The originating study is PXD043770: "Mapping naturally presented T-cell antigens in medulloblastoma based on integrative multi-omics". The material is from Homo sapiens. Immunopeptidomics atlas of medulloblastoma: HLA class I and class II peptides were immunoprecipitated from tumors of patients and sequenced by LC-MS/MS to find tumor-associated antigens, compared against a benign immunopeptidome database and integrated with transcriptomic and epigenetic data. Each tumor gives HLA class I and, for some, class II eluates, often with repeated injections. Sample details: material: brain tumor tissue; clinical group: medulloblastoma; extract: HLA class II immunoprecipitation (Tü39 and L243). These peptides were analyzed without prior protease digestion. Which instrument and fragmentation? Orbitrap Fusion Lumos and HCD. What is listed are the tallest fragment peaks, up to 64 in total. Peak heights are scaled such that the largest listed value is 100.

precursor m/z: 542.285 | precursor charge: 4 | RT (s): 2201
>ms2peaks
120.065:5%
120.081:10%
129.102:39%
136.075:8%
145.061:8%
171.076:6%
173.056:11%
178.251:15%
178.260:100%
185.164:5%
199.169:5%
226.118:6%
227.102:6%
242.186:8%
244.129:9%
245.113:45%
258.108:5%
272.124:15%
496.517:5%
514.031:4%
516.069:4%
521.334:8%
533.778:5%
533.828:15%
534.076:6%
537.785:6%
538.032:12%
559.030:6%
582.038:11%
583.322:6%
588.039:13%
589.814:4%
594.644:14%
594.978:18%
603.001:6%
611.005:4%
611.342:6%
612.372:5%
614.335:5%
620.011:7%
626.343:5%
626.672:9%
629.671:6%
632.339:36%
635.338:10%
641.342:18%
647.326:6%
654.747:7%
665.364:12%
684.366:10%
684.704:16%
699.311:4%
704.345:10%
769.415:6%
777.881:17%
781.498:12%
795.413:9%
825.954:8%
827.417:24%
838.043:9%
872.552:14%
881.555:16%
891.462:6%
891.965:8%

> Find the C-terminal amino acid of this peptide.
The residue is glutamate (E).

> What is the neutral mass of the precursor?
Evaluating 4 × (m/z − 1.00728) gives 2165.111 Da.

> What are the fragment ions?
y(2) +PE 245.113, y(10)^2 589.814, y(11)^2 +D 647.326, y(12)^2 +N 704.345, y(13)^2 +F 777.881, y(14)^2 +V 827.417, y(15)^2 +K 891.462, y(15)^3 594.644, y(16)^3 +I 632.339, y(17)^3 +V 665.364, y(18)^3 +G 684.366, b(2) +DG 173.056, b(3) +V 272.124, b(6) +IKV 612.372, b(17)^3 641.342, y(2)-H2O 227.102, y(14)-CH4SO^2 795.413, a(2) 145.061, a(3) 244.129, prec-H2O^4 537.785, prec-NH3^4 538.032, imm(F) 120.081, y(15)^3+i 594.978, y(18)^3+i 684.704, y(15)^2+i 891.965

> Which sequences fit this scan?
#1 DGVIKVFNDM[Oxidation]KVRKSSTPE [confident]

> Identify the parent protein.
Cofilin-1 (CFL1, P23528), residues 9 to 27.

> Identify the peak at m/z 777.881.
Identity of m/z 777.881: y(13)^2 - the last 13 residues (FNDMKVRKSSTPE), charge 2+.